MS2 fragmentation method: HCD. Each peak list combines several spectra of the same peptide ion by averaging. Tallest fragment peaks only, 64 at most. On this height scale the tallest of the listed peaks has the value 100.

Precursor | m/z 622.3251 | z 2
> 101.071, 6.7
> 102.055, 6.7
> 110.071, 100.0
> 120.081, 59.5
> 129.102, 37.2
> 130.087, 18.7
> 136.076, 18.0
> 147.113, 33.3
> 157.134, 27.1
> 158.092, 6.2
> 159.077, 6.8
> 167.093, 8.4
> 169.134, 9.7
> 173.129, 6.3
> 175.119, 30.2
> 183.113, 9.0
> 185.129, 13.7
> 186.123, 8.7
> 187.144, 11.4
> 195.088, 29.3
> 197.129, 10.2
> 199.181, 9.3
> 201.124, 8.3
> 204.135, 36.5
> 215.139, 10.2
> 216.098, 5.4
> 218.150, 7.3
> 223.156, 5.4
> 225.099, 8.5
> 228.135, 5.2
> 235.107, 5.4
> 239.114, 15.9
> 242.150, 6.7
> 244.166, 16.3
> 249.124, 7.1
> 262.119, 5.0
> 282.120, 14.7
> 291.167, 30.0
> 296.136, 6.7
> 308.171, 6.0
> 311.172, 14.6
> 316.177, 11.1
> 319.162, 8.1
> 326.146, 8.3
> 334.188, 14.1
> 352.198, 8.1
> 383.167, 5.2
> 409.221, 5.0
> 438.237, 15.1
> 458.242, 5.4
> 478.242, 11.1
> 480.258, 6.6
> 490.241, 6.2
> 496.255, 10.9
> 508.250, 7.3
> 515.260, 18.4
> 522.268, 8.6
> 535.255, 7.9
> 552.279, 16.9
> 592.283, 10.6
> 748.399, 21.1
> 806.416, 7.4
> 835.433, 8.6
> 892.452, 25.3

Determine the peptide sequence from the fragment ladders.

In neutral form, the 2+ precursor at m/z 622.3251 has a mass of 1242.636 Da.

From the C-terminus, the y series, with water plus one proton (19.018) as its origin:
y1 147.113: +128.095 = K
y2 204.135: +57.022 = G
y3 291.167: +87.032 = S
y4 438.237: +147.070 = F
y5 552.279: +114.042 = N
y7 748.399: +196.120 = a gap that may be P + V (this step gives no order)
y8 835.433: +87.034 = S
y9 892.452: +57.019 = G
Last y ion to whole peptide (MH+): 351.19 = a gap of unknown composition

b series, reading in from the N-terminus, initial value a proton (1.007):
b2 215.139: +214.132 = a gap that may be L/I + T (this step gives no order)
b3 352.198: +137.059 = H
b4 409.221: +57.023 = G
b5 496.255: +87.034 = S
b 806.416: +310.161 = a gap of unknown composition

These steps get as far as (214.132 Da)HGS(196.120 Da)NFSGK, leaving the gaps open.

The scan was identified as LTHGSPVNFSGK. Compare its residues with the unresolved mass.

214.132 = LT (calculated 214.132)
196.120 = PV (calculated 196.121)
Peptide mass: 1242.636 Da (calculated).

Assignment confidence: 99%
Peaks accounted for: 147.113 -> y1; 204.135 -> y2; 291.167 -> y3; 438.237 -> y4; 552.279 -> y5; 748.399 -> y7; 835.433 -> y8; 892.452 -> y9; 515.260 -> y10(2+); 215.139 -> b2; 352.198 -> b3; 409.221 -> b4; 496.255 -> b5; 806.416 -> b8; 129.102 -> y1-H2O; 130.087 -> y1-NH3; 186.123 -> y2-H2O; 535.255 -> y5-NH3; 197.129 -> b2-H2O; 334.188 -> b3-H2O; 478.242 -> b5-H2O; 187.144 -> a2; 167.093 -> int HG-CO; 195.088 -> int HG; 235.107 -> int FS; 239.114 -> int TH; 262.119 -> int NF; 282.120 -> int HGS; 296.136 -> int THG; 311.172 -> int PVN; 383.167 -> int THGS; 458.242 -> int PVNF; 110.071 -> immonium H; 120.081 -> immonium F